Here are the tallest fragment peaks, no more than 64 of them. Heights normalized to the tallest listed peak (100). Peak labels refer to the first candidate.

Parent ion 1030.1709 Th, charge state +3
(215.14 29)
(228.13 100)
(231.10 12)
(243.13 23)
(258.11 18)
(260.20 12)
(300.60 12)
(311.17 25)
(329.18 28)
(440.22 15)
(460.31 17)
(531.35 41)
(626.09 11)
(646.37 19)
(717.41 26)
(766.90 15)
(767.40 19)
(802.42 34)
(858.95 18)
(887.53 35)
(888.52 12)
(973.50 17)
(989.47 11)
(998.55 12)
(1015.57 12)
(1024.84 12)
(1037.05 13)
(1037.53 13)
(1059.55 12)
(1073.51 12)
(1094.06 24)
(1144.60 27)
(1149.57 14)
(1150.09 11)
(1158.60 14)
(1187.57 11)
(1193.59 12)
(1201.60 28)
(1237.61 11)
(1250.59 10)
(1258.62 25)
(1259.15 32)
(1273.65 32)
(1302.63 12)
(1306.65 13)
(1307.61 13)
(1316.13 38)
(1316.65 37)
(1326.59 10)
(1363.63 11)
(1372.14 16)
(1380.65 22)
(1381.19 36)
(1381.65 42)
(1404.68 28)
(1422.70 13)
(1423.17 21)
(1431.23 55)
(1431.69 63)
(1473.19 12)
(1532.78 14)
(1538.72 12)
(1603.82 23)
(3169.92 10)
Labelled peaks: y(2) +LK (260.20); y(4) +SL (460.31); y(5) +A (531.35); y(6) +D (646.37); y(7) +A (717.41); y(9) +GL (887.53); y(10) +Q (1015.57); y(11) +E (1144.60); y(12) +E (1273.65); y(13) +M (1404.68); y(14) +K (1532.78); y(14)++ (766.90); y(15) +A (1603.82); y(15)++ (802.42); y(16)++ +I (858.95); y(19)++ +QDL (1037.05); y(20)++ +N (1094.06); y(22)++ +SQ (1201.60); y(23)++ +N (1258.62); y(24)++ +D (1316.13); y(25)++ +E (1380.65); b(2) +NL (228.13); b(3) +T (329.18); y(10)-NH3 (998.55); y(21)-NH3++ (1149.57); y(24)-NH3++ (1307.61); y(25)-NH3++ (1372.14); y(26)-NH3++ (1422.70); b(3)-H2O (311.17); b(4)-H2O (440.22); b(14)-H2O (1538.72); int LT (215.14); int TE (231.10); int EQ (258.11); y(14)++ iso1 (767.40)
Best candidate: NLTEDNSQNQDLIAKMEEQGLADASLLK
ID confidence: 99%
Molecular formula: C128H214N36O50S
Share of listed intensity explained: 60%
Source protein: Ataxin-10 (ATXN10, Q9UBB4)

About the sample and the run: Sample organism: Homo sapiens. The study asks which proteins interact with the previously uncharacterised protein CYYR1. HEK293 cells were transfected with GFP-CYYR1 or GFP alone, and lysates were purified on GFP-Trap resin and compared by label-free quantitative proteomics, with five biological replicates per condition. Recorded for this sample: strain: HEK293; material: cell lysate; extract: GFP-Trap affinity pull-down. Peptides were generated by digestion with trypsin. Mass spectrometer: Q Exactive HF-X. Fragmentation method: HCD.